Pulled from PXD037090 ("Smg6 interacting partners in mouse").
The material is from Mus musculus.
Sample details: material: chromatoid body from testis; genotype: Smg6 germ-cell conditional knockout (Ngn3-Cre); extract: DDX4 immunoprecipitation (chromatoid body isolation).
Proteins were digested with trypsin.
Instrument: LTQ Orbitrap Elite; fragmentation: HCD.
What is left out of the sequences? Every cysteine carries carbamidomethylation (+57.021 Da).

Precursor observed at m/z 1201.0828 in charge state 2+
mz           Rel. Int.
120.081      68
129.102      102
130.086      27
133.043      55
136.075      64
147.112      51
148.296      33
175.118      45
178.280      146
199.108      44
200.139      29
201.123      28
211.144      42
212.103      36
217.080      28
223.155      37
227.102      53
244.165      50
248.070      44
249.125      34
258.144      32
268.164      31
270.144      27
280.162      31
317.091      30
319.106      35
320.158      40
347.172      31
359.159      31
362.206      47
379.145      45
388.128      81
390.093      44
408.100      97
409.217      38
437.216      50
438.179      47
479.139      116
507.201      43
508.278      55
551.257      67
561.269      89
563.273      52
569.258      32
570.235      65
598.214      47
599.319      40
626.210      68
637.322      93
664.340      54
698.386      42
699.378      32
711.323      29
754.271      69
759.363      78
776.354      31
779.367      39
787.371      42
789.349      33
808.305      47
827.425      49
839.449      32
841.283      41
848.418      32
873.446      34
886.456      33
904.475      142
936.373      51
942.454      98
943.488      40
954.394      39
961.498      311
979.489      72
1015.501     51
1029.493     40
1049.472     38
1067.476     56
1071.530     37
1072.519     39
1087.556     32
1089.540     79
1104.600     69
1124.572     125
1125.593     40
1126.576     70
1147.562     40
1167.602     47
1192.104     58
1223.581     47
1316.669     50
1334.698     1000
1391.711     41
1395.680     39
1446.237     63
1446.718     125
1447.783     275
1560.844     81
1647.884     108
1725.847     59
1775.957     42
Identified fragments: 120.08 immonium F; 129.10 y(1)-H2O; 130.09 y(1)-NH3; 133.04 a(1); 136.08 immonium Y; 147.11 y(1); 201.12 internal SL; 211.14 internal LP; 248.07 b(2); 268.16 internal PAV; 319.11 internal SCA; 347.17 internal AFQ; 379.15 internal CAF; 390.09 b(3)-H2O; 408.10 b(3); 479.14 b(4); 507.20 internal CAFQ; 508.28 y(4); 598.21 a(5); 599.32 internal PLYGPA; 626.21 b(5); 637.32 y(5); 754.27 b(6); 841.28 b(7); 886.46 y(8)-H2O; 904.48 y(8); 936.37 b(8)-H2O; 943.49 y(9)-H2O; 954.39 b(8); 961.50 y(9); 1049.47 b(9)-H2O; 1067.48 b(9); 1124.57 y(10); 1316.67 y(12)-H2O; 1334.70 y(12); 1447.78 y(13); 1560.84 y(14); 1647.88 y(15); 1775.96 y(16)
Leading candidate: CSCAFQSLLPLYGPAVEDFVK (firm, 99%)
Modified residues: only the fixed ones; Backbone bonds with an ion: 14 of 20; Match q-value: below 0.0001; Protein: Protein SAAL1 (Saal1, Q9D2C2); Observed mass: 2400.151 Da; Order not shown by the fragments: C1-S2, P10-L11, P14-V16, D18-V20